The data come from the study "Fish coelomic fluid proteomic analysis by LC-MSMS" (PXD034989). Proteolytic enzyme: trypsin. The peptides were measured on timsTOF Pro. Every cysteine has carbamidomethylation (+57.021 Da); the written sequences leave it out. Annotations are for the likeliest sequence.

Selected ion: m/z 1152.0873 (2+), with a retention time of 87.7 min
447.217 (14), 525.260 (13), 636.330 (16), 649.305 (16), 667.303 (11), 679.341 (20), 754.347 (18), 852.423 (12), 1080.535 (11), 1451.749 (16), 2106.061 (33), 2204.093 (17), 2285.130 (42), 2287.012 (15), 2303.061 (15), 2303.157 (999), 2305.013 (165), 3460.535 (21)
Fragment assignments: 636.330 -> y5, 1451.749 -> y13, 2204.093 -> y20, 525.260 -> b5, 852.423 -> b8, 1080.535 -> b10, 2303.157 -> precursor
Plausible peptides:
1. VPVNDNNVLDAAQFAVVEFNK (confidence 0.90)
Modified residues: none; Formula: C103H159N27O33; Calculated mass: 2302.1594 Da; Mass error: +0.3 ppm; Explained intensity: 75%; Measured neutral mass: 2302.160 Da; Order not fixed by the main ion series: P2-D5, N6-V8, L9-D10, A11-V16, V17-K21